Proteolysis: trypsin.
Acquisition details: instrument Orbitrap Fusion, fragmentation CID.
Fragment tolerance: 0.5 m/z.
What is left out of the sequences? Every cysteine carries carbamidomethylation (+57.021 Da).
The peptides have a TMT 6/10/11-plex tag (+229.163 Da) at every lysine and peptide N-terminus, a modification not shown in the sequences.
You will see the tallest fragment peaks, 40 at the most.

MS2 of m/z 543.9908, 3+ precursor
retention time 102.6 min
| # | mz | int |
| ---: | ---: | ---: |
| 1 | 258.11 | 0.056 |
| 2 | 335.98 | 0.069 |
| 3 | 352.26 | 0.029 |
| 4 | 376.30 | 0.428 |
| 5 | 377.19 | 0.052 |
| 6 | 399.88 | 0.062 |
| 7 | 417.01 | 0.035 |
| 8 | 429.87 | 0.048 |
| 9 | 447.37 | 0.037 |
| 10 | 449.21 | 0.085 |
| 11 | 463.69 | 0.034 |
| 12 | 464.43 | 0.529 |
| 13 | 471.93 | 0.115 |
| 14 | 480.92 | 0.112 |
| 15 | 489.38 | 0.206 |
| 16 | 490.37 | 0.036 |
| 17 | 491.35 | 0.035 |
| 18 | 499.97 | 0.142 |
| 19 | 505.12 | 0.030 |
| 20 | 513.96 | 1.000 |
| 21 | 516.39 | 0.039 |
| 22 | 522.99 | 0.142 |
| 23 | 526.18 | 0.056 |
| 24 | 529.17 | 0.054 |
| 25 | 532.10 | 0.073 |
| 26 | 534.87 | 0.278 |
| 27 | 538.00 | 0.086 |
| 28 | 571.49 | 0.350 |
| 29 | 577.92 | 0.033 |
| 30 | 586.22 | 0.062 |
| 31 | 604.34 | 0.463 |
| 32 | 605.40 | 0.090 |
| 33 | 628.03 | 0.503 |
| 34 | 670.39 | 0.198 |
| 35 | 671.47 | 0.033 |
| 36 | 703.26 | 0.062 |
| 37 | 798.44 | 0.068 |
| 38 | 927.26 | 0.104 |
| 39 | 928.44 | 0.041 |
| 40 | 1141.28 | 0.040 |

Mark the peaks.
y(4)^2+ at 352.26, y(1) at 376.30, y(1) isotope at 377.19, b(5)^2+ at 399.88, y(5)^2+ at 417.01, b(6)^2+ at 464.43, y(6)-H2O^2+ at 471.93, y(6)^2+ at 480.92, y(2) at 489.38, y(2) isotope at 490.37, b(7)^2+ at 513.96, parent-H2O^3+ at 538.00, b(8)^2+ at 571.49, y(8)-H2O^2+ at 577.92, y(3) at 604.34, y(3) isotope at 605.40, b(9)^2+ at 628.03, b(4) at 670.39, b(4) isotope at 671.47, b(5) at 798.44

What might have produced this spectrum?
* NNLVQEVDLK	99%

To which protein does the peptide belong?
Low-density lipoprotein receptor-related protein 2 (LRP2, P98164), residues 4128 to 4137.